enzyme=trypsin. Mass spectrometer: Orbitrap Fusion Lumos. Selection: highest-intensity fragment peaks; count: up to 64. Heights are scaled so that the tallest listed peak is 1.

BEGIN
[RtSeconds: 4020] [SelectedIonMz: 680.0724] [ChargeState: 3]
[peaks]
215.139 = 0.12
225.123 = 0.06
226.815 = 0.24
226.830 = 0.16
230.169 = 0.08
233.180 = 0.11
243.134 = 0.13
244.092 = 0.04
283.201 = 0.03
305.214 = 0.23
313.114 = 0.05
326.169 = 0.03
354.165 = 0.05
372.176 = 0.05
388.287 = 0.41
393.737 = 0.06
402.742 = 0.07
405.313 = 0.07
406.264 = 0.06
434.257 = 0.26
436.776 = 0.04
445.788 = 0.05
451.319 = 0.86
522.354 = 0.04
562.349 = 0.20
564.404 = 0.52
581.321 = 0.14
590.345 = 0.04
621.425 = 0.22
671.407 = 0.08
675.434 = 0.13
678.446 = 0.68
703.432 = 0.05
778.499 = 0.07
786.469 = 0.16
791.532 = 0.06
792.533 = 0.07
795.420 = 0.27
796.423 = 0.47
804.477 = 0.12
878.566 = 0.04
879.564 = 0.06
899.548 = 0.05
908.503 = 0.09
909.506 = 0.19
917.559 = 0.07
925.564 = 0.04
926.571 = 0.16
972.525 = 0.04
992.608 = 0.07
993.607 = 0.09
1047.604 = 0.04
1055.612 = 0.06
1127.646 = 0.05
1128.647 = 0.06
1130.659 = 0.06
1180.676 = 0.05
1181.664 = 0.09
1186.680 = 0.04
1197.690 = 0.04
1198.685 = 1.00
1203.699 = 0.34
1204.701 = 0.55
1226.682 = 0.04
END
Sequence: ELEK(tmtpro)LENSLGGIK(tmtpro) (prob. 99%)
Elemental formula: C78[13C]14H158N18[15N]4O28 | Precursor mass error: -0.7 ppm | Intensity explained: 38% | Bond coverage: 11 of 12 | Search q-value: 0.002 | Neutral mass: 2037.195 Da | Residues the ladder does not order: E1-L2
Annotation: 215.14: a2, 225.12: b2-H2O, 243.13: b2, 305.21: cleaved tag, 354.17: b3-H2O, 372.18: b3, 393.74: b4-H2O++, 402.74: b4++, 451.32: y1, 564.40: y2, 621.43: y3, 675.43: internal LEK(tmtpro), 678.45: y4, 786.47: b4-H2O, 791.53: y5, 804.48: b4, 878.57: y6, 899.55: b5-H2O, 917.56: b5, 992.61: y7